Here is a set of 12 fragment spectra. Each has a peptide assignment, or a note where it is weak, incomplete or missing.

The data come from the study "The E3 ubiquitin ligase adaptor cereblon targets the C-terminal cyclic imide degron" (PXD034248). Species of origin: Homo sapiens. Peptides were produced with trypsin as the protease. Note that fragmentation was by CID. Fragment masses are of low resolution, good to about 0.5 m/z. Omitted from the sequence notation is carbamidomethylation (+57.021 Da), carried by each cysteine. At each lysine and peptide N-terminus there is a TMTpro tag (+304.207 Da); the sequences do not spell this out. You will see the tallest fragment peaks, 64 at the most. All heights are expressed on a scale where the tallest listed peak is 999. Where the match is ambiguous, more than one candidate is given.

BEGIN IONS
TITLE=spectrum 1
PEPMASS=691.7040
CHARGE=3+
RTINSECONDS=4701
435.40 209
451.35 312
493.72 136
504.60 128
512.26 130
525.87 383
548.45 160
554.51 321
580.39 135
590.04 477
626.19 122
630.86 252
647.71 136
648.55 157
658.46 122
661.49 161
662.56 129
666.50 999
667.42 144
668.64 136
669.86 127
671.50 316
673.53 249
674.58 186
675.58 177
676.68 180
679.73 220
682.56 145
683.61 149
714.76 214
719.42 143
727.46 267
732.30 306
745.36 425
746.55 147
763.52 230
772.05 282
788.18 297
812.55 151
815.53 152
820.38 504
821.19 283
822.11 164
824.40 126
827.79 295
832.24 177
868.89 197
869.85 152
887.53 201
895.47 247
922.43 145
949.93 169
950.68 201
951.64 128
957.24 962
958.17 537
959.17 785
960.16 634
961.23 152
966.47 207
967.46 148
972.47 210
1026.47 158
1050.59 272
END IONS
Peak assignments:
554.51,b7++
590.04,y10++ or b8++
671.50,b9++
732.30,y6
772.05,b11++
824.40,b4
895.47,b5 or y7
949.93,b14++
966.47,y8
967.46,y8 iso1
Proposed sequence: DRTFAVLAYSNVQER (strong)
Calculated mass: 2072.0975 Da
Bond coverage: 5 of 14
Protein's organism: Homo sapiens

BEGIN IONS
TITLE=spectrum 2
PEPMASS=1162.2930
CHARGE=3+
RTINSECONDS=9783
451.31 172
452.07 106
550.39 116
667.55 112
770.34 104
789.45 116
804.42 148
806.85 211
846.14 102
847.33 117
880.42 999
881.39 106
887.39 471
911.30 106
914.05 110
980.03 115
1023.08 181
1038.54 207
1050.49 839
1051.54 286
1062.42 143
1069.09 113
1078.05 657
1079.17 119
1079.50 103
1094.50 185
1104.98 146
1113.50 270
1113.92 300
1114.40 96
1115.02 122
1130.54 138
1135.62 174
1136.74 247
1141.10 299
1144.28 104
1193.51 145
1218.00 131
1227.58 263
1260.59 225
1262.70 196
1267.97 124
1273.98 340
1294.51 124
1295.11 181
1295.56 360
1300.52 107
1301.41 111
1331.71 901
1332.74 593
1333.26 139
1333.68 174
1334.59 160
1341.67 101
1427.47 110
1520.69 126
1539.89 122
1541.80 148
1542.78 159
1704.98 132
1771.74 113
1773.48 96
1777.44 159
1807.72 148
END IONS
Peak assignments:
451.31,y1
550.39,y2
770.34,b5-H2O
880.42,y5
881.39,y5 iso1
887.39,b6
1050.49,b7
1051.54,b7 iso1
1078.05,y18++
1094.50,y7
1113.50,y19++
1193.51,y8
1218.00,y21++
1260.59,b9
1331.71,b10 or b24++
1541.80,y11
1542.78,y11 iso1
Proposed sequence: TTPPSVYPLAPGSAAQTNSM[+15.9949]VTLGCLVK (strong) / TTPPSVYPLAP[+15.9949]GSAAQTNSMVTLGCLVK (very weak)
Calculated mass: 3483.8603 Da
Bond coverage: 10 of 27

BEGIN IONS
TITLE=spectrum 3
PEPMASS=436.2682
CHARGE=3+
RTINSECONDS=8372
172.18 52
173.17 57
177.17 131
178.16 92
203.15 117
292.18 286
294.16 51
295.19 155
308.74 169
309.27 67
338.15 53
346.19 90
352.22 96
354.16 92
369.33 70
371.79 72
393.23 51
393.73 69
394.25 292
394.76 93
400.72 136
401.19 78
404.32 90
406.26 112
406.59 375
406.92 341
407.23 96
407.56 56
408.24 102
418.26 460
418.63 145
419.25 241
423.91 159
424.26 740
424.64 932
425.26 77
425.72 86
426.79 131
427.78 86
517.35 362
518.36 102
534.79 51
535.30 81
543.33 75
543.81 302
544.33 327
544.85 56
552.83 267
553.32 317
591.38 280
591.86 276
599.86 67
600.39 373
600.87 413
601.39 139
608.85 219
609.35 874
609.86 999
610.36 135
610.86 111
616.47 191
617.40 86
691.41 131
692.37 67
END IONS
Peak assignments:
203.15,y2
393.73,b5-H2O++
418.26,b1
517.35,b2 or b7++
543.81,b8-H2O++
553.32,b8++
600.39,b9-H2O++
609.86,b9++
616.47,b3
617.40,b3 iso1
691.41,y7
692.37,y7 iso1
Proposed sequence: LVVSTQTALA (strong)
Calculated mass: 1305.7829 Da
Bond coverage: 4 of 9
Protein's organism: Bos taurus

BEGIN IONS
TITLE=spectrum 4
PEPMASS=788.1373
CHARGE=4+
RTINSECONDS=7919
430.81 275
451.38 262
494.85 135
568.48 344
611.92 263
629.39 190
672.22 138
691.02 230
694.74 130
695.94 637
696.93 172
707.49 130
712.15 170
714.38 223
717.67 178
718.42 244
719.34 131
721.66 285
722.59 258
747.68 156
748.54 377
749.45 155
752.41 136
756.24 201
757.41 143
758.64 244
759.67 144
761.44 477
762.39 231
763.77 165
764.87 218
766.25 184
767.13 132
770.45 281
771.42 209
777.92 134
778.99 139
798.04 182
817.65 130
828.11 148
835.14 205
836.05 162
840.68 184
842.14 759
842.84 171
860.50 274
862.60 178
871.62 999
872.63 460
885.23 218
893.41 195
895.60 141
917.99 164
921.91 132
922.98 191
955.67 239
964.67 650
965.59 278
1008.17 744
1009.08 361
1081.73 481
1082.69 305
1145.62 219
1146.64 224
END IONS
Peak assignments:
568.48,b7++
629.39,y5
691.02,y12++
748.54,y13++
761.44,b4
762.39,b4 iso1
798.04,y14++
860.50,b5
871.62,y15++
964.67,y16++
1008.17,y17++
1081.73,y18++
1145.62,y19++
Proposed sequence: DDPEVQFSWFVDDVEVHTAQTQPR (strong)
Calculated mass: 3148.5062 Da
Bond coverage: 10 of 23

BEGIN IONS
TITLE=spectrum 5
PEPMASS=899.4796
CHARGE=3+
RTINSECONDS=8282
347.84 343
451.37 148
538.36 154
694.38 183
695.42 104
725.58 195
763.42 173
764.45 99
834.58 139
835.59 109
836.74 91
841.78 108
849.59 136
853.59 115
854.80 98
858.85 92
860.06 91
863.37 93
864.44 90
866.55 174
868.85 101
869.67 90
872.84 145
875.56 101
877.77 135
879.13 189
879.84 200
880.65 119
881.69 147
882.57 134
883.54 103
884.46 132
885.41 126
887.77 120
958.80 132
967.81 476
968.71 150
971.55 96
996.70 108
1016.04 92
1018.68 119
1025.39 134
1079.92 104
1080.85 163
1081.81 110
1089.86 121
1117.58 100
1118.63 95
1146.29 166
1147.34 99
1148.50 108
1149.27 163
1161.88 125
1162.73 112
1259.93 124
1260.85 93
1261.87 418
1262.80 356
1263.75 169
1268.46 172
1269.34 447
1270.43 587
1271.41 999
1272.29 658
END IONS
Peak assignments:
347.84,y5++
538.36,y4
694.38,y5
695.42,y5 iso1
763.42,b4
764.45,b4 iso1
834.58,b5
875.56,y16++
967.81,y18++
1018.68,b7
1025.39,y19++
1089.86,y20++
1117.58,b8
1146.29,y21++
1261.87,b21++
Proposed sequence: TIEDAIAVLSVAEEAADRHPER (very strong)
Calculated mass: 2695.4102 Da
Bond coverage: 11 of 21
Protein's organism: Homo sapiens

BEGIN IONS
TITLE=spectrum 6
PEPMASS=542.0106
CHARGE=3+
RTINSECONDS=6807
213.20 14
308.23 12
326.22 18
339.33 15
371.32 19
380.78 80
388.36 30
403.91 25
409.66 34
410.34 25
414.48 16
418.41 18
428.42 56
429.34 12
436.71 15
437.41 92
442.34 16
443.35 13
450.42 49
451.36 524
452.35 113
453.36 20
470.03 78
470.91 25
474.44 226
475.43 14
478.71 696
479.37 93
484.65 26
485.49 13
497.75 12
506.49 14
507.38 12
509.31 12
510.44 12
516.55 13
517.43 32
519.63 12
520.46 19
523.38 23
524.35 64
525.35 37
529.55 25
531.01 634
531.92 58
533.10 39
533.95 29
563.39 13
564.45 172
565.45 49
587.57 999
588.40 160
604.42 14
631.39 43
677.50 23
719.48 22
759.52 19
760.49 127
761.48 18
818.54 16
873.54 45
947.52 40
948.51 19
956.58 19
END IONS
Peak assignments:
410.34,b4++
437.41,a1
451.36,y1
452.35,y1 iso1
474.44,b5++
531.01,y6++ or b6++
564.45,y2
565.45,y2 iso1
587.57,b7++
677.50,y3
947.52,b5
948.51,b5 iso1
Proposed sequence: CVRVQLIK (strong)
Calculated mass: 1623.0151 Da
Bond coverage: 4 of 7
Protein's organism: Homo sapiens

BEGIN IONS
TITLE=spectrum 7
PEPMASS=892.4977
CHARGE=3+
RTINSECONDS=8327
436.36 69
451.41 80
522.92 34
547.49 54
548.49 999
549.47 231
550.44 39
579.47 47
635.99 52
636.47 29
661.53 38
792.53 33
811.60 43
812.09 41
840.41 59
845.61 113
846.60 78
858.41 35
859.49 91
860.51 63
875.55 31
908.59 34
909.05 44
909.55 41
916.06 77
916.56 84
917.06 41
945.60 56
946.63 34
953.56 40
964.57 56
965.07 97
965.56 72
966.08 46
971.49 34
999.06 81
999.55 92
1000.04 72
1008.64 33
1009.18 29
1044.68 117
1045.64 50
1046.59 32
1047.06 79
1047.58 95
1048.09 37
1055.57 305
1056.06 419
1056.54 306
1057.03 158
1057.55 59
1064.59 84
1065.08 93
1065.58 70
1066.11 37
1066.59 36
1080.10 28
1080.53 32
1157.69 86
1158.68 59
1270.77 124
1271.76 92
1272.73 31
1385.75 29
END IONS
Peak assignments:
436.36,b1
451.41,y1
548.49,y2
549.47,y2 iso1
635.99,b9++
661.53,y3
792.53,b12-H2O++
845.61,y5
945.60,b6
946.63,b6 iso1
964.57,b15++
999.06,b16-H2O++
1044.68,b7
1045.64,b7 iso1
1056.06,b17-H2O++
1064.59,b17++
1157.69,b8
1158.68,b8 iso1
1270.77,b9
1271.76,b9 iso1
Proposed sequence: MPAEIVVLLDSEDNPSLPK (very strong)
Calculated mass: 2674.4749 Da
Bond coverage: 10 of 18
Protein's organism: Homo sapiens

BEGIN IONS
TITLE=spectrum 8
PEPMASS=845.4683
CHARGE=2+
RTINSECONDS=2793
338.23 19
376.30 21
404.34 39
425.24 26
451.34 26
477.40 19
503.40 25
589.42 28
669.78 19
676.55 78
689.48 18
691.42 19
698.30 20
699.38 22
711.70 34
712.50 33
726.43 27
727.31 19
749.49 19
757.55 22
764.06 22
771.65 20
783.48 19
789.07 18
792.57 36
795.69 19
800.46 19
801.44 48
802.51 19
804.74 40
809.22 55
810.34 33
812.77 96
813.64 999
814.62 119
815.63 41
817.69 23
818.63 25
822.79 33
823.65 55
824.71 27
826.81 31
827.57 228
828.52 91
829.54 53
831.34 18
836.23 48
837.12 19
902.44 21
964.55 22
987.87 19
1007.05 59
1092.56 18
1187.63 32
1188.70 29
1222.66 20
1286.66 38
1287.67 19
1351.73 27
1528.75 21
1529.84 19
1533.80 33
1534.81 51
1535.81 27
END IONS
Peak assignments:
376.30,a1
404.34,b1
451.34,y1
503.40,b2
726.43,y3
817.69,b6-H2O
964.55,b7
1187.63,y8
1188.70,y8 iso1
1222.66,b9-NH3
1286.66,y9
1287.67,y9 iso1
Proposed sequence: VVSTSGEQM[+15.9949]K (strong)
Calculated mass: 1688.9264 Da
Bond coverage: 4 of 9
Protein's organism: Homo sapiens

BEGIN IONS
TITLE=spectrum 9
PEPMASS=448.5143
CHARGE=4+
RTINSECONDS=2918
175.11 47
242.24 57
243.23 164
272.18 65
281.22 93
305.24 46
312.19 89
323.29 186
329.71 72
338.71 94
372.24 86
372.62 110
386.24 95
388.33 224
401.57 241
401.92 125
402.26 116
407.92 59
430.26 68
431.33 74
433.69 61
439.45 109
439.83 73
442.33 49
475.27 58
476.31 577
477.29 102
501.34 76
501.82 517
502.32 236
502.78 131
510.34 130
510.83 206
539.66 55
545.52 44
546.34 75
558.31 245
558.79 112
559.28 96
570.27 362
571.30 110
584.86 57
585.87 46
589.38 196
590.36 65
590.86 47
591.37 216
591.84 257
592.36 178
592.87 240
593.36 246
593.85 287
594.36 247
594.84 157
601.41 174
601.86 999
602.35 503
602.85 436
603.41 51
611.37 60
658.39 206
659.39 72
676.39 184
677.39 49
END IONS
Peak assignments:
175.11,y1
312.19,y2
476.31,b2
477.29,b2 iso1
501.82,y5++
558.31,y6++
570.27,y4
571.30,y4 iso1
589.38,b3
590.36,b3 iso1
601.86,y7++
611.37,b6++
658.39,y8++ or b4-H2O
676.39,b4
677.39,b4 iso1
Proposed sequence: NGLSLKEEHR (very strong)
Calculated mass: 1790.0296 Da
Bond coverage: 7 of 9
Protein's organism: Homo sapiens

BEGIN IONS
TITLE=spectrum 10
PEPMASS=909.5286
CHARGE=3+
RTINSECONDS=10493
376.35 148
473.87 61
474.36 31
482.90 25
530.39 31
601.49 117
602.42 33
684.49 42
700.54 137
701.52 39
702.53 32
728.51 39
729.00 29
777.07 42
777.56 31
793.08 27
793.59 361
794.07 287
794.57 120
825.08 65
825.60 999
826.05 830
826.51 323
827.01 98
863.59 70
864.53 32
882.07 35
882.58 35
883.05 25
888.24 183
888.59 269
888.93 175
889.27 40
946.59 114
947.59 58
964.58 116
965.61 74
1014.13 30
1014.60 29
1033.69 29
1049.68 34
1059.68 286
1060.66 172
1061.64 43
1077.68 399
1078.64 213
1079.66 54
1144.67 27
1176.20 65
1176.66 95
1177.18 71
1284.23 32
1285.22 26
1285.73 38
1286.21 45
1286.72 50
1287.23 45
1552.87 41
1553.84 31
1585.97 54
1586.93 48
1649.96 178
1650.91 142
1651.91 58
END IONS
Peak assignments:
376.35,b1
601.49,b3
602.42,b3 iso1
700.54,b4
701.52,b4 iso1
728.51,y7++
777.07,y8++
825.60,y9++
863.59,b5
864.53,b5 iso1
882.07,y10++
946.59,b6-H2O
964.58,b6
1014.13,y12++
1049.68,a7
1059.68,b7-H2O
1077.68,b7
1078.64,b7 iso1
1176.66,y15++
1552.87,y8
1553.84,y8 iso1
1649.96,y9
1650.91,y9 iso1
Proposed sequence: APQVYTIPPPKEQM[+15.9949]AK (very strong)
Calculated mass: 2725.5658 Da
Bond coverage: 8 of 15

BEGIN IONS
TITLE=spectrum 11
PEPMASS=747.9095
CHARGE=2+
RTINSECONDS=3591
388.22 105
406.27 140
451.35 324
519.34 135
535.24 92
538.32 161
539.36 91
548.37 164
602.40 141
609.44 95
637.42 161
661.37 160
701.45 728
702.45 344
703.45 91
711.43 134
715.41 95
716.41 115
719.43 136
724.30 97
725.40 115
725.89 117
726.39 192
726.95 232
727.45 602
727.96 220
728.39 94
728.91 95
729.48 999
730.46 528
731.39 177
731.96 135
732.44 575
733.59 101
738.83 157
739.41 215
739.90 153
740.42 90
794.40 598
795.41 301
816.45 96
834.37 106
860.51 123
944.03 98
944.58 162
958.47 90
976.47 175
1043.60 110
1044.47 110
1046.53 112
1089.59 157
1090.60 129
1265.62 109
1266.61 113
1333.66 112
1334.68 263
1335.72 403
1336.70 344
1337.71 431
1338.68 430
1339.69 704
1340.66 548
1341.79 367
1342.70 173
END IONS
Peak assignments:
406.27,b1
451.35,y1
519.34,b2
538.32,y2
661.37,b3-H2O
701.45,y3
702.45,y3 iso1
738.83,prec-H2O++
794.40,b4
795.41,b4 iso1
816.45,y4
958.47,y5-H2O
976.47,y5
1044.47,b6
1089.59,y6
1090.60,y6 iso1
Proposed sequence: TLCDYSK (strong)
Calculated mass: 1493.8045 Da
Bond coverage: 6 of 6
Protein's organism: Homo sapiens

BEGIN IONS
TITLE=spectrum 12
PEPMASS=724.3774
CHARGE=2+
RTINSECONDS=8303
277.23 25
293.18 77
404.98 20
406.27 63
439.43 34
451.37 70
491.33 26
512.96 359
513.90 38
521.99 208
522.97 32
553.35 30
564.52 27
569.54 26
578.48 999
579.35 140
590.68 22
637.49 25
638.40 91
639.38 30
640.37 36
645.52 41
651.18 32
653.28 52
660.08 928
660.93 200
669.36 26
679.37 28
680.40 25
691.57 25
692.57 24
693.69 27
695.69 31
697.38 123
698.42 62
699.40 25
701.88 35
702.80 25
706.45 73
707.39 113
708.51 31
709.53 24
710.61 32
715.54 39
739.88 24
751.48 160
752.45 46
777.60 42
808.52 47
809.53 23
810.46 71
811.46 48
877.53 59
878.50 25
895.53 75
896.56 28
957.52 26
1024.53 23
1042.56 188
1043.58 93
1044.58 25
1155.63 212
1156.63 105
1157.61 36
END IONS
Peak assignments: none
Proposed sequence: unassigned